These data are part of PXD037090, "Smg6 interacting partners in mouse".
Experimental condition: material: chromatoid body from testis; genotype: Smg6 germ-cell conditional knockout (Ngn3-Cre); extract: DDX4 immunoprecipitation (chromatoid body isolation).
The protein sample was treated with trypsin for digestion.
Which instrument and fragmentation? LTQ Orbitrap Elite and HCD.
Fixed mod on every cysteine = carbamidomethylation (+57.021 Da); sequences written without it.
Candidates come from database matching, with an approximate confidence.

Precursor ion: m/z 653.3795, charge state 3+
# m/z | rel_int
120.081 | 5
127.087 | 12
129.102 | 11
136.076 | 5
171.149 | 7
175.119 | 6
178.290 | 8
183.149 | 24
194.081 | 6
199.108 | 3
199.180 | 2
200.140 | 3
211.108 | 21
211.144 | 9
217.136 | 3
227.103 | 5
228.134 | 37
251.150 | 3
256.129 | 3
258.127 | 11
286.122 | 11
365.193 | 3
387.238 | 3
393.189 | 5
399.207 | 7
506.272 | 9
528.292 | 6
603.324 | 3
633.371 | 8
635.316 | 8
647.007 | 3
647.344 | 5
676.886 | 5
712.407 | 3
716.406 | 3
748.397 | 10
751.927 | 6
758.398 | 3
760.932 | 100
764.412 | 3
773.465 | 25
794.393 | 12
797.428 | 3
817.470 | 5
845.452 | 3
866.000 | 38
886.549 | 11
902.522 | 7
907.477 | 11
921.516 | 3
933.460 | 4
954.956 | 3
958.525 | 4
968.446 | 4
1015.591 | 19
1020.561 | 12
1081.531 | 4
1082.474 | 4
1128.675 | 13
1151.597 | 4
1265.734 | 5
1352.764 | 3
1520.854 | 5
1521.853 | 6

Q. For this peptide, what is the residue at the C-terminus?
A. Arginine [R].

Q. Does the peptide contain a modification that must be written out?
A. No, nothing to report.

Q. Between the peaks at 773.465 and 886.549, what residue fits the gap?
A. It works out to 113.084, which fits leucine or isoleucine (L/I) (residue mass 113.084).

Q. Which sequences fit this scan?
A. VQPIPASHLELPFQIIR
ID confidence: firm
Close rivals: -

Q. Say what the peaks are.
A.
imm(F)	120.081
y1	175.119
int PI-CO	183.149
a2	200.140
b2-NH3	211.108
int PI	211.144
b2	228.134
int HL	251.150
int PAS	256.129
y6++	387.238
int PASH	393.189
int PASHL	506.272
int PIPASH	603.324
y10++	633.371
int PASHLE	635.316
y11++	676.886
y12++	712.407
y13-H2O++	751.927
y13++	760.932
y6	773.465
y14++	817.470
y15++	866.000
y7	886.549
y16-NH3++	921.516
y8	1015.591
y9	1128.675
y10	1265.734
y11	1352.764
y13	1520.854
y13 iso1	1521.853

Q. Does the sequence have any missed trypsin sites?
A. It has none.

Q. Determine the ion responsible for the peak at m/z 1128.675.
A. Assignment for m/z 1128.675: y9, i.e. the last 9 residues (LELPFQIIR), charge 1+.

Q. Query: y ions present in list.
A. y1, y6, y7, y8, y9, y10, y11, y12, y13, y14 and y15.